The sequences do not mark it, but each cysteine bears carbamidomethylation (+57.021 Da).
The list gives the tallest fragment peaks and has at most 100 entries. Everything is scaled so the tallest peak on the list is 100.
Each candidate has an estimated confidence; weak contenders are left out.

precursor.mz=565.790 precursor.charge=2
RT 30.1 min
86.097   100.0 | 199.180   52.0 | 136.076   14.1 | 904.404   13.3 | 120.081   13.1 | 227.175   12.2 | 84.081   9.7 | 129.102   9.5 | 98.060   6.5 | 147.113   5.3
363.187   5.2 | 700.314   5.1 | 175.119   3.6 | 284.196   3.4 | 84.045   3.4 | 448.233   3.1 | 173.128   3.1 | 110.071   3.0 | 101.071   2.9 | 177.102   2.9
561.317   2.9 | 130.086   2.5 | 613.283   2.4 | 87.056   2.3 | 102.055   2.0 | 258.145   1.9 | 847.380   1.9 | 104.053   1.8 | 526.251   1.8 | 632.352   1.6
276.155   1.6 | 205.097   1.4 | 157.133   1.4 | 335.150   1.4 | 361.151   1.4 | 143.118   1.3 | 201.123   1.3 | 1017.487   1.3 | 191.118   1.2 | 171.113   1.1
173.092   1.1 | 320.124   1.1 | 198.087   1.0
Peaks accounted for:
y1 +K 147.113
y2 +E 276.155
y3 +S 363.187
y4 +Y 526.251
y5 +S 613.283
y6 +S 700.314
y7 +F 847.380
y8 +G 904.404
y9 +L 1017.487
b2 +LL 227.175
b3 +G 284.196
y1-H2O 129.102
y1-NH3 130.086
y2-H2O 258.145
a2 199.180
internal LG-CO 143.118
internal LG 171.113
internal GF-CO 177.102
internal GF 205.097
immonium E-H2O 84.045
immonium K-NH3 84.081
immonium L/I 86.097
immonium E 102.055
immonium F 120.081
immonium Y 136.076
Possible identities:
1) LLGFSSYSEK	almost certain
Mods: none
Chemical formula: C52H79N11O17
Share of listed intensity explained: 87%
Cleavages seen: 9 of 9
Taxon: Aliivibrio salmonicida

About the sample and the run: The origin of the sample is Aliivibrio salmonicida LFI1238. Enzyme: trypsin. MS2 spectra: HCD, acquired on Q Exactive.